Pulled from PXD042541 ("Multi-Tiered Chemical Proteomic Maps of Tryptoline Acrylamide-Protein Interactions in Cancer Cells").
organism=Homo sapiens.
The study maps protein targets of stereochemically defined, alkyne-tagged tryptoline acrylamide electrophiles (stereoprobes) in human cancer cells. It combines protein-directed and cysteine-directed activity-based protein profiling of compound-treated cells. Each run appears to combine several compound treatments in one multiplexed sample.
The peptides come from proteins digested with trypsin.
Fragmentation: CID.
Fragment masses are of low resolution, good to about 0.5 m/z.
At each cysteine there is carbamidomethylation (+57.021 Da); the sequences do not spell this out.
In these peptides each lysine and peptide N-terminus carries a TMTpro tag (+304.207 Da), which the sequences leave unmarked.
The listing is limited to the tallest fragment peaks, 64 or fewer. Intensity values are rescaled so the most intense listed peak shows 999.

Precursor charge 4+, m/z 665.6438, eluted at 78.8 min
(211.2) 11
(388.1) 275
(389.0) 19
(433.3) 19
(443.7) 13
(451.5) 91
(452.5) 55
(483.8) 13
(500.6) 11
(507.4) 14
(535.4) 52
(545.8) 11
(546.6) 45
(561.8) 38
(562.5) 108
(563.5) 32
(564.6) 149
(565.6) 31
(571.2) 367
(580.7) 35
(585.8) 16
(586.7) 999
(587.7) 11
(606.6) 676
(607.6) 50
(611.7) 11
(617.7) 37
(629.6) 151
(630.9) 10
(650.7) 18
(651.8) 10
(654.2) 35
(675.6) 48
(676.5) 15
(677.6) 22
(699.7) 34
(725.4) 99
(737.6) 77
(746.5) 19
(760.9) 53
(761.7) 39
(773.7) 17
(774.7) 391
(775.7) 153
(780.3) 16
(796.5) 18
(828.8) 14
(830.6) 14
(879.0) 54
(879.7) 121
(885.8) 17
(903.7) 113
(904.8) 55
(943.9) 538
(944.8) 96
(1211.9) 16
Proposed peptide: QFSSADEAALKEPIIK (0.99)
Mass error: +1.8 ppm | Explained intensity: 60% | Organism: Homo sapiens | Observed mass: 2658.546 Da
Ion assignments: 451.5 (y1) | 564.6 (y2) | 677.6 (y3) | 774.7 (y4) | 388.1 (y4++) | 903.7 (y5) | 725.4 (y7++) | 760.9 (y8++) | 580.7 (b2) | 535.4 (b7++) | 571.2 (b8++) | 606.6 (b9++) | 879.0 (b11++) | 943.9 (b12++) | 546.6 (y2-H2O) | 561.8 (b8-H2O++) | 654.2 (b10-H2O++) | 565.6 (y2 13C) | 775.7 (y4 13C) | 904.8 (y5 13C)